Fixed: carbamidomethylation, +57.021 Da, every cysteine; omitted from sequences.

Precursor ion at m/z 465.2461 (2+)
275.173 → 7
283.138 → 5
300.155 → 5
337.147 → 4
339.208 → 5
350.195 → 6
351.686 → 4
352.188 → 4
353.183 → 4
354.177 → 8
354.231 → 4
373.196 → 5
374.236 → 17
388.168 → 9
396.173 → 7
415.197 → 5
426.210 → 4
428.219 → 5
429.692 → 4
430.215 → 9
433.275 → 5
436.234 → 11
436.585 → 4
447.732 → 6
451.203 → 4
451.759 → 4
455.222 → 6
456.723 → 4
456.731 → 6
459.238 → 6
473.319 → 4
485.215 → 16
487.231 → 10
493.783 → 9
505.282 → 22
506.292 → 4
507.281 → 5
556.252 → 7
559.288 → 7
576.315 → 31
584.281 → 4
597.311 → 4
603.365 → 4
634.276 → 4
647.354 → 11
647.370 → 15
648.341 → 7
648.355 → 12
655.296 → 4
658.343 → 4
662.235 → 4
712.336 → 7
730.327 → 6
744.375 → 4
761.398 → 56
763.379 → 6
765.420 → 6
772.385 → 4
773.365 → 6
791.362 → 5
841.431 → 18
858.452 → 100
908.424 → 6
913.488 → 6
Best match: APNAAMVQK (0.99)
Modifications: none
Monoisotopic mass: 928.4800 Da
Precursor mass error: -2.6 ppm
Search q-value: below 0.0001
Species: Chryseobacterium nematophagum
Order not shown by the fragments: Q8-K9
Peak identities: y2 (275.173) | y3 (374.236) | y4 (505.282) | y5 (576.315) | y6 (647.354) | y7 (761.398) | y8 (858.452) | b3 (283.138) | b4 (354.177) | b6 (556.252) | y5-NH3 (559.288) | y7-NH3 (744.375) | y8-NH3 (841.431) | b4-NH3 (337.147) | precursor-NH3 2+ (456.731) | int(PNAAM) (485.215)

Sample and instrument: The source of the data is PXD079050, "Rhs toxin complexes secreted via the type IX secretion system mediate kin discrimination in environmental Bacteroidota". Sample from Chryseobacterium nematophagum. The digest was prepared with trypsin. Recorded on timsTOF HT.